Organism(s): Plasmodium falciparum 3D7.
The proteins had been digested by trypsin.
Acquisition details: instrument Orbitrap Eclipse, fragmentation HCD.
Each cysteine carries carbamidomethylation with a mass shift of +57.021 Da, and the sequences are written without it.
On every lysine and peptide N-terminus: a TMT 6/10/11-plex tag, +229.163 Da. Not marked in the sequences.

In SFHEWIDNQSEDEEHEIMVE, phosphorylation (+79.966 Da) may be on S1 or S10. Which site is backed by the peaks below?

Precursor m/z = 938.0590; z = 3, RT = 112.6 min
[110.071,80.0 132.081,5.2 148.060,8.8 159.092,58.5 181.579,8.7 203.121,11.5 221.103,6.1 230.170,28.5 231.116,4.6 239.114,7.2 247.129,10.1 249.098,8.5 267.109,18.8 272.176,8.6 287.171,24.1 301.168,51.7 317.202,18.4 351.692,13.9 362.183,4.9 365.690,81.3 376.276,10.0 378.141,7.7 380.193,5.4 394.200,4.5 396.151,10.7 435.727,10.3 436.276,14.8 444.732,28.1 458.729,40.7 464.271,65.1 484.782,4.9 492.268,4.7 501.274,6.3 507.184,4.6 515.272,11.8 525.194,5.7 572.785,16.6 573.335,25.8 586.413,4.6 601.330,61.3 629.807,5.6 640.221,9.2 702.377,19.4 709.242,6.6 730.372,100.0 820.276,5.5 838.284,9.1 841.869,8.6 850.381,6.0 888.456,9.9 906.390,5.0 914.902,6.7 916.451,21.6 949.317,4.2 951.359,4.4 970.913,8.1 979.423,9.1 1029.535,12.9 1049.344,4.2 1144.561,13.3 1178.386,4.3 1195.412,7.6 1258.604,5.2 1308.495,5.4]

The peptide is SFHEWIDNQS[+79.9663]EDEEHEIMVE; the site is S10. b4++ at 365.690, b2 at 464.271 and b4 at 730.372 can be explained by S10 but not by S1.

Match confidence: 0.99
Ion assignments: 110.07 H immonium; 148.06 y1; 159.09 W immonium; 203.12 int MV-CO; 230.17 cleaved tag; 231.12 int MV; 239.11 int HE-CO; 247.13 y2; 249.10 int HE-H2O; 267.11 int HE; 301.17 b3++; 317.20 b1; 362.18 int HEI-H2O; 365.69 b4++; 378.14 int EEH-H2O; 380.19 int HEI; 396.15 int EEH; 436.28 a2; 458.73 b5++; 464.27 b2; 515.27 b6++; 525.19 int EEHE; 572.79 b7++; 573.34 a3; 601.33 b3; 629.81 b8++; 702.38 a4; 730.37 b4; 850.38 b12-H3PO4++; 888.46 a5; 914.90 b13-H3PO4++; 916.45 b5; 979.42 b14-H3PO4++; 1029.54 b6; 1144.56 b7; 1258.60 b8